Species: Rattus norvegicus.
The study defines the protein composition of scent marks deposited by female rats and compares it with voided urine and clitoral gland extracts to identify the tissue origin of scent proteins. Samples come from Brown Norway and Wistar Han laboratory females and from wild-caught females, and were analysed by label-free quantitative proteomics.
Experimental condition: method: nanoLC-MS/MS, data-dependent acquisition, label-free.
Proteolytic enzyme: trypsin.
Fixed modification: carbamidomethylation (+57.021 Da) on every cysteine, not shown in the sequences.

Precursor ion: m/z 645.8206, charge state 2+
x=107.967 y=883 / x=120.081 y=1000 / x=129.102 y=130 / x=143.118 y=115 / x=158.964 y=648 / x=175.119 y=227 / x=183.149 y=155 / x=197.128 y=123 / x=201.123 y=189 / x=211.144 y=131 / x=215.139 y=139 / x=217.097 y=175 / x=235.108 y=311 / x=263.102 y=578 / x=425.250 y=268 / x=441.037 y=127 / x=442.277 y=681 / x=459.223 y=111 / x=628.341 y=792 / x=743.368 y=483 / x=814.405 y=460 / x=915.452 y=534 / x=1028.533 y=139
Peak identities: immonium F = 120.08, y1 = 175.12, int(PL-CO) = 183.15, int(IT-H2O) = 197.13, int(PL) = 211.14, int(IT) = 215.14, a2 = 235.11, b2 = 263.10, y4-NH3 = 425.25, y4 = 442.28, b4-H2O = 459.22, y6 = 628.34, y7 = 743.37, y8 = 814.41, y9 = 915.45, y10 = 1028.53
Proposed sequence: FDITADGEPLGR
Probability: 0.99
PTMs: none; Molecular formula: C56H87N15O20; Calculated mass: 1289.6252 Da; Error: +1.1 ppm; Explained intensity: 73%; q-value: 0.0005; Termini: one end was not made by the enzyme; Order not shown by the fragments: F1-D2, G7-E8, P9-G11